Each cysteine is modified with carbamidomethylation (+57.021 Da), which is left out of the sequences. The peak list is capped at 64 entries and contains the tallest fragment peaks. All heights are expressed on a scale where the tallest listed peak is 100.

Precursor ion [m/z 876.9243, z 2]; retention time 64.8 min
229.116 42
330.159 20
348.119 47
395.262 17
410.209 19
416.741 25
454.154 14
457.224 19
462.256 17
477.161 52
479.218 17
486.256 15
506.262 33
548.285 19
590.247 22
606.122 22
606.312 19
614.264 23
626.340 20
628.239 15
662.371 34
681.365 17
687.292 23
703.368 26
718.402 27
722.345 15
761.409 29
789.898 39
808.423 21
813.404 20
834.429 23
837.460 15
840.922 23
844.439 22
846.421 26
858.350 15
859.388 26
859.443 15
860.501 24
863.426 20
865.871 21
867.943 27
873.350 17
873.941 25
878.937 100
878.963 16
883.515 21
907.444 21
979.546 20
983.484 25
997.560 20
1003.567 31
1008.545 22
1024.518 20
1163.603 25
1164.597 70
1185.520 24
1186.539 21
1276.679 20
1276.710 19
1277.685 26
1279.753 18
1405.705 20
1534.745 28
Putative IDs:
#1 M[Oxidation]AEEICDLLLSDLSK 0.99
PTMs: oxidation on M1
Chemical formula: C73H125N17O28S2
Theoretical neutral mass: 1751.8321 Da
Observed mass: 1751.834 Da
Peaks accounted for:
- y4, 462.26
- y6, 662.37
- y9, 1003.57
- y10, 1163.60
- y11, 1276.68
- y12, 1405.71
- y12^2, 703.37
- y13, 1534.75
- b3, 348.12
- b4, 477.16
- b5, 590.25
- b10-18, 1186.54
- y11+i, 1277.69

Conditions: Biological source: Arabidopsis thaliana. Sample conditions: extract: IgG bead affinity purification, in-gel tryptic digest. For digestion, trypsin was used. Spectra were acquired on maXis.